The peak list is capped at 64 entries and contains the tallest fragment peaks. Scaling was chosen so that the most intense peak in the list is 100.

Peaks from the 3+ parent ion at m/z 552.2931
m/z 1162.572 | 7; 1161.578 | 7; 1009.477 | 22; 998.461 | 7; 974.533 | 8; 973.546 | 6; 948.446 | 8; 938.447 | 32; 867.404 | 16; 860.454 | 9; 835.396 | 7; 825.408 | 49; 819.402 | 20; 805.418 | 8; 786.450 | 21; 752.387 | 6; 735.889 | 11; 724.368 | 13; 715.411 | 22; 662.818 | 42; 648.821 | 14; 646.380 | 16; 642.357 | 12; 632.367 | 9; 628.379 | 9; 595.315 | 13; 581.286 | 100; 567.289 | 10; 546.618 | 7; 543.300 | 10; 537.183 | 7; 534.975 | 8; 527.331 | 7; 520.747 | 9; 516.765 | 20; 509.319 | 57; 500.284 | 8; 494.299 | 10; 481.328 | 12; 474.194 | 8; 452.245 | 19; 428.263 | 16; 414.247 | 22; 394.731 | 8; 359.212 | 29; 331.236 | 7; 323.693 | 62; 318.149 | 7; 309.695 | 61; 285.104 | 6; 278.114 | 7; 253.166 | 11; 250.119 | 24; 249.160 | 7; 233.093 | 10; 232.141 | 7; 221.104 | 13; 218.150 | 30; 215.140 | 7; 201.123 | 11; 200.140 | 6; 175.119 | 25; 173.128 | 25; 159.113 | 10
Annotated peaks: 218.150 -> y2 +AK; 331.236 -> y3 +I; 494.299 -> y4 +Y; 752.387 -> y6 +EE; 867.404 -> y7 +D; 938.447 -> y8 +A; 1009.477 -> y9 +A; 509.319 -> b5; 646.380 -> b6 +H; 323.693 -> b6^2; 359.212 -> b7^2 +A; 394.731 -> b8^2 +A; 452.245 -> b9^2 +D; 516.765 -> b10^2 +E; 581.286 -> b11^2 +E; 662.818 -> b12^2 +Y; 200.140 -> y2-18; 201.123 -> y2-17; 253.166 -> b2-17; 175.119 -> b3-18^2; 481.328 -> a5; 546.618 -> prec-17^3; 537.183 -> DEEY internal
Suggested sequence: IRPAAHAADEEYIAK (90%)
Theoretical neutral mass: 1653.8475 Da; Explained intensity: 51%; Bond coverage: 9 of 14; Observed mass: 1653.857 Da; Order not fixed by the main ion series: I1-A5, A14-K15

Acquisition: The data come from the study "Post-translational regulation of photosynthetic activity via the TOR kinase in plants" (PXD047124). The sample derives from Nicotiana benthamiana. Experimental condition: material: leaf. Peptides were generated by digestion with trypsin. Instrument: Q Exactive; fragmentation: HCD.